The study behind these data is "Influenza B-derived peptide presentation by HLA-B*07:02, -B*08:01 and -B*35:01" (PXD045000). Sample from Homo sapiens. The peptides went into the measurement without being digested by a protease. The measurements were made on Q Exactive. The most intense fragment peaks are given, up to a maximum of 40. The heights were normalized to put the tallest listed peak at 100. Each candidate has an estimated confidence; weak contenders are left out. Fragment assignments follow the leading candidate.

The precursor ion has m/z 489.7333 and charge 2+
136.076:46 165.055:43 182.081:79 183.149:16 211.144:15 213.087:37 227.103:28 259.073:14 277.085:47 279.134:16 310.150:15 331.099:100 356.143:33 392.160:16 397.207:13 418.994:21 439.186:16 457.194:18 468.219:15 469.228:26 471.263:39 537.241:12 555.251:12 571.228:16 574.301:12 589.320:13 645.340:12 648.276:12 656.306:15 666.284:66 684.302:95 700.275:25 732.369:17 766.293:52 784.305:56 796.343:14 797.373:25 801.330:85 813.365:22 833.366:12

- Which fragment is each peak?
  136.076 -> immonium Y | 182.081 -> y1 | 310.150 -> b3 | 468.219 -> b5 | 537.241 -> b6-H2O | 555.251 -> b6 | 666.284 -> b7-H2O | 684.302 -> b7 | 797.373 -> b8

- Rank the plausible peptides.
  TAHSASELY (near certain, 99%)

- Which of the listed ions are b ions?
  b3, b5, b6, b7 and b8.